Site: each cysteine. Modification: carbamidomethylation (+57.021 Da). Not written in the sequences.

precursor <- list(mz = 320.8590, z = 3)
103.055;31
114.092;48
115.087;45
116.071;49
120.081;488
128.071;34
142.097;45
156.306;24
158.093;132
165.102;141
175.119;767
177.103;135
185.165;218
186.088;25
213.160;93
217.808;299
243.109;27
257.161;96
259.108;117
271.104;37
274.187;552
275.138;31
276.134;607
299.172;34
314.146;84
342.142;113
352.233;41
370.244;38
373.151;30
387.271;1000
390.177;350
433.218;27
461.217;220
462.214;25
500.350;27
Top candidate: FQNALLVR - 0.50; or FQNALIVR - 0.50
Peak annotations for the leading candidate: immonium F 120.08, y1-NH3+ 158.09, y1+ 175.12, int(LV-CO) 185.17, int(NA) 186.09, int(LV) 213.16, int(QN) 243.11, y2-NH3+ 257.16, b2-NH3+ 259.11, y2+ 274.19, b2+ 276.13, int(NAL) 299.17, int(QNA) 314.15, y3-NH3+ 370.24, b3-NH3+ 373.15, y3+ 387.27, b3+ 390.18, a4+ 433.22, b4+ 461.22, y4+ 500.35

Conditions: Biological source: Homo sapiens. The enzyme used for digestion was trypsin. The data come from Q Exactive.